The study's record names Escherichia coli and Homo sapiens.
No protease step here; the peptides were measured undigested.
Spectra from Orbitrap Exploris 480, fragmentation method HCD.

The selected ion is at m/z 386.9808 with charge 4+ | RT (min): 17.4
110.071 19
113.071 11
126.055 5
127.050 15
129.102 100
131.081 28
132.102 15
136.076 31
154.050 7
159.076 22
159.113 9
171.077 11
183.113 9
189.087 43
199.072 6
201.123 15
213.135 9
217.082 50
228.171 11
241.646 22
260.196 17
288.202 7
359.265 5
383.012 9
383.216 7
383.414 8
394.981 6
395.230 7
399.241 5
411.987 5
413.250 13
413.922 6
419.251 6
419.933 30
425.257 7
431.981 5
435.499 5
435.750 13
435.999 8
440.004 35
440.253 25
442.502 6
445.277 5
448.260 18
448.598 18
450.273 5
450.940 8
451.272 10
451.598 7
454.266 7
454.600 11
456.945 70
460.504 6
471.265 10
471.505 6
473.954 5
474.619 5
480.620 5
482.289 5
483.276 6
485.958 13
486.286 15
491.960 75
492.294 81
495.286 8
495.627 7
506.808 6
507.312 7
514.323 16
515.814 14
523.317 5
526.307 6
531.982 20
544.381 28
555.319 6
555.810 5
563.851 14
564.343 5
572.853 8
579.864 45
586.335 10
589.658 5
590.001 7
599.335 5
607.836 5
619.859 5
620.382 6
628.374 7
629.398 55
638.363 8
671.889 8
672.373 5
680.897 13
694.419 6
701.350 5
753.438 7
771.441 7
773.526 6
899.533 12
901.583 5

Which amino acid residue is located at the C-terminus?
Leucine or isoleucine, written L/I.

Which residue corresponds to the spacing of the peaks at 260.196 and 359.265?
For a gap of 99.069, the match is valine (V), with residue mass 99.068.

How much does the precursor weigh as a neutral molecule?
First m/z − 1.00728, then × 4: 1543.894 Da.

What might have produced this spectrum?
ASEVKEQTKGKVKL
Confidence: 99%

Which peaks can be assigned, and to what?
132.102	y1
260.196	y2
359.265	y3
544.381	y5
773.526	y7
901.583	y8
515.814	y9^2
579.864	y10^2
629.398	y11^2
419.933	y11^3
491.960	y13^3
159.076	b2
506.808	y9-H2O^2
131.081	a2
492.294	y13^3 M+1
507.312	y9-H2O^2 M+1

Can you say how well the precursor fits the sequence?
With a calculated m/z of 386.9806, the error comes to +0.5 ppm.